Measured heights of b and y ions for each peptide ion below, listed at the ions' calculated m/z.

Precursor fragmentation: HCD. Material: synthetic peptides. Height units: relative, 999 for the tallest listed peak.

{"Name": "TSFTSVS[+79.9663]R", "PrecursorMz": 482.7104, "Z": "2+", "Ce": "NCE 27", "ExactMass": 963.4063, "x": [175.119, 189.087, 336.155, 342.117, 388.671, 437.203, 528.218, 629.265, 776.334, 863.366], "I": [110, 999, 180, 60, 110, 90, 340, 719, 719, 130], "ann": ["y1", "b2", "b3", "y2", "y6++", "b4", "y4", "y5", "y6", "y7"]}

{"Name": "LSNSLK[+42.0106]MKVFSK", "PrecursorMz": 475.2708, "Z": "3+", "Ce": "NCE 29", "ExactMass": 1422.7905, "x": [147.113, 201.123, 234.145, 315.166, 381.213, 402.198, 455.265, 480.282, 511.807, 555.323, 608.377, 612.344, 655.860, 739.417, 909.523, 1022.607, 1109.639], "I": [70, 140, 130, 20, 110, 20, 90, 60, 140, 270, 70, 509, 999, 150, 190, 60, 50], "ann": ["y1", "b2", "y2", "b3", "y3", "b4", "y7++", "y4", "y8++", "y9++", "y5", "y10++", "y11++", "y6", "y7", "y8", "y9"]}

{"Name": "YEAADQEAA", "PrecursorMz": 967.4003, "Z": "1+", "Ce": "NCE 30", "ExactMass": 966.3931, "x": [161.092, 290.135, 293.113, 364.150, 418.193, 435.187, 550.214, 675.294, 678.273, 807.316, 878.353], "I": [100, 70, 999, 989, 80, 270, 330, 60, 190, 270, 70], "ann": ["y2", "y3", "b2", "b3", "y4", "b4", "b5", "y7", "b6", "b7", "b8"]}

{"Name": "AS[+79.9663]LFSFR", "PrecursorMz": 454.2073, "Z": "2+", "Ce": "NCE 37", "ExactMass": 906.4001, "x": [175.119, 239.043, 278.648, 322.187, 409.219, 556.288, 669.372], "I": [340, 20, 20, 140, 779, 999, 100], "ann": ["y1", "b2", "y4++", "y2", "y3", "y4", "y5"]}

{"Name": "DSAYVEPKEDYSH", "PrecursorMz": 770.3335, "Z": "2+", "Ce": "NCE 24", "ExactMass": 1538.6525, "x": [156.077, 203.066, 243.109, 274.103, 406.172, 437.167, 438.198, 502.720, 521.199, 536.235, 552.254, 633.786, 650.242, 665.278, 669.304, 712.820, 762.330, 778.337, 875.389, 1004.432, 1019.468, 1103.500, 1134.495, 1266.564, 1297.558, 1337.601, 1384.590], "I": [519, 50, 160, 260, 150, 559, 50, 30, 50, 280, 150, 410, 40, 150, 260, 230, 50, 40, 999, 549, 40, 390, 100, 80, 40, 10, 100], "ann": ["y1", "b2", "y2", "b3", "y3", "b4", "y7++", "y8++", "y4", "b5", "y9++", "y10++", "y5", "b6", "y11++", "y12++", "b7", "y6", "y7", "y8", "b9", "y9", "b10", "y10", "b11", "y11", "b12"]}

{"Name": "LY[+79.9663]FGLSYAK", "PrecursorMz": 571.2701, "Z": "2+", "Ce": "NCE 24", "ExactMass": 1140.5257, "x": [147.113, 218.150, 357.121, 381.213, 468.245, 504.189, 561.211, 581.329, 638.351, 674.295, 761.327, 785.419, 924.390, 995.427, 1028.449], "I": [80, 70, 889, 40, 130, 110, 60, 40, 240, 40, 20, 999, 20, 20, 290], "ann": ["y1", "y2", "b2", "y3", "y4", "b3", "b4", "y5", "y6", "b5", "b6", "y7", "b7", "b8", "y8"]}

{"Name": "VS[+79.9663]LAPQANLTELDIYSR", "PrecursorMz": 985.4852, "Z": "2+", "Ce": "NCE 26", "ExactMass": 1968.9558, "x": [175.119, 262.151, 380.158, 425.214, 451.195, 538.298, 653.325, 760.391, 766.409, 795.910, 895.452, 996.500, 1109.584, 1223.627, 1294.664, 1422.722, 1519.775], "I": [20, 40, 40, 80, 110, 50, 60, 999, 50, 80, 60, 140, 70, 120, 90, 20, 270], "ann": ["y1", "y2", "b3", "y3", "b4", "y4", "y5", "y13++", "y6", "y14++", "y7", "y8", "y9", "y10", "y11", "y12", "y13"]}

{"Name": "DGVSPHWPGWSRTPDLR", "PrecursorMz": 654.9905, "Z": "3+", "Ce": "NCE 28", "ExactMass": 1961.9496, "x": [173.056, 175.119, 272.124, 288.203, 359.156, 592.812, 685.852, 754.381, 779.347, 780.871, 802.908, 838.384, 846.424], "I": [14, 43, 128, 999, 86, 285, 185, 100, 86, 100, 457, 599, 285], "ann": ["b2", "y1", "b3", "y2", "b4", "y10++", "y11++", "y12++", "b7", "b14++", "y13++", "b15++", "y14++"]}